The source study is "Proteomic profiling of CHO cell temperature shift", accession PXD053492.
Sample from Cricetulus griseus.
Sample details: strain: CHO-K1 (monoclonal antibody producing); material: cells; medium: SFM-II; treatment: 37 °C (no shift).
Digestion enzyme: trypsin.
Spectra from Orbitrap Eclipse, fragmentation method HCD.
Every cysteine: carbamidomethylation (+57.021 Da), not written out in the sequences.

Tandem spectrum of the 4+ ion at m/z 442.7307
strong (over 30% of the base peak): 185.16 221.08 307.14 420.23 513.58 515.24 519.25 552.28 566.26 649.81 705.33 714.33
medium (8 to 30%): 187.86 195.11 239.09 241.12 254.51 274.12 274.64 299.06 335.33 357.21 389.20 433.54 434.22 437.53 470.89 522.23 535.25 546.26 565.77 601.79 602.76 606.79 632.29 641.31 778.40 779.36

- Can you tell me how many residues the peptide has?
  Length: 15 residues.

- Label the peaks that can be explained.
  307.14 → y2 +CK
420.23 → y3 +I
535.25 → y4 +D
389.20 → y6^2 +NK
515.24 → y8^2 +HD
565.77 → y9^2 +T
649.81 → y11^2 +PA
433.54 → y11^3
714.33 → y12^2 +E
519.25 → y13^3 +K
552.28 → y14^3 +V
705.33 → y12-18^2
185.16 → a2
274.12 → int(IC)
357.21 → int(VKE)
566.26 → y9^2 iso1

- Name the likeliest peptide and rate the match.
  IVKEPATHDNKDICK
Chance of being right: 99%

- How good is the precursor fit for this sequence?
  Calc. m/z 442.7319, error -2.7 ppm.

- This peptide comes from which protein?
  E3 SUMO-protein ligase RanBP2 (Ranbp2, A0A8C2QC64), residues 1320 to 1334 (other genes whose proteins hold it: 1).